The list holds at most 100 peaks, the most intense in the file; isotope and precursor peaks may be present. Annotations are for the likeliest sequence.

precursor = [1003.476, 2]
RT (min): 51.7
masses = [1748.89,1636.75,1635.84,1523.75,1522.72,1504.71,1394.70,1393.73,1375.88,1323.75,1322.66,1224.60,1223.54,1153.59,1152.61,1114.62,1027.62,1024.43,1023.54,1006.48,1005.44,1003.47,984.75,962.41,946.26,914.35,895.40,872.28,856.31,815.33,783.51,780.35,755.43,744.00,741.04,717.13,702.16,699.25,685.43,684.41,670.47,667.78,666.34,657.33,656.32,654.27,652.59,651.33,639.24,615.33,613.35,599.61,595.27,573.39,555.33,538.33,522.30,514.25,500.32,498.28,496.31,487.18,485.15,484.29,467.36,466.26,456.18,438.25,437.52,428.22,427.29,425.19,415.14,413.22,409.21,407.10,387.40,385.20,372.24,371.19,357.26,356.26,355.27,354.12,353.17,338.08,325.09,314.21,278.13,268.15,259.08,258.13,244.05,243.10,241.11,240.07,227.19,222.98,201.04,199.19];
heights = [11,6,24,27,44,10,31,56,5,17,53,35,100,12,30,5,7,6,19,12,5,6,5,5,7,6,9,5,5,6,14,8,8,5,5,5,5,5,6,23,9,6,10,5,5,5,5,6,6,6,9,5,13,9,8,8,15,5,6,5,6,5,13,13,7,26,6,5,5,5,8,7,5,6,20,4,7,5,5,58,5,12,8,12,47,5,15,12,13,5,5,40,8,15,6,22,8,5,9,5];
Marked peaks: y2 +MK = 278.13 | y3 +M = 409.21 | y4 +L = 522.30 | y5 +E = 651.33 | y6 +E = 780.35 | y7 +D = 895.40 | y8 +Q = 1023.54 | y9 +E = 1152.61 | y10 +A = 1223.54 | y11 +V = 1322.66 | y12 +A = 1393.73 | y13 +E = 1522.72 | y14 +L = 1635.84 | y15 +L = 1748.89 | b2 +EQ = 258.13 | b3 +L = 371.19 | b4 +L = 484.29 | b5 +E = 613.35 | b6 +A = 684.41 | b7 +V = 783.51 | y8-NH3 = 1006.48 | y13-H2O = 1504.71 | b2-H2O = 240.07 | b3-H2O = 353.17 | b4-H2O = 466.26 | b5-H2O = 595.27 | b6-H2O = 666.34 | a6 = 656.32 | a7 = 755.43 | b3 iso1 = 372.24 | b6 iso1 = 685.43 | y8 iso1 = 1024.43 | y9 iso1 = 1153.59 | y10 iso1 = 1224.60 | y11 iso1 = 1323.75 | y12 iso1 = 1394.70 | y13 iso1 = 1523.75 | y14 iso1 = 1636.75
Leading candidate: EQLLEAVAEQDEELMMK (99%)
Monoisotopic mass: 2004.9384 Da; Intensity explained: 68%; Bond coverage: 14 of 16; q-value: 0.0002; Protein: Elongation factor G (fusA, B8I5N7); Residues: 212-228; Order taken from the database: E1-Q2, M16-K17

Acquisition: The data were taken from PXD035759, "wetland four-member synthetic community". The sample: organism: Ruminiclostridium cellulolyticum + Desulfovibrio vulgaris + Methanospirillum hungatei + Methanosaeta concilii; strain: H10 + Hildenborough + JF-1 + GP6; material: cells (quad-culture cell pellet); medium: modified VM medium with 10 g/L cellulose. The proteins underwent trypsin digestion. The mass spectrometer used was LTQ Orbitrap Elite, with HCD as the fragmentation method. Low-resolution MS/MS; allow 0.5 m/z on fragment masses.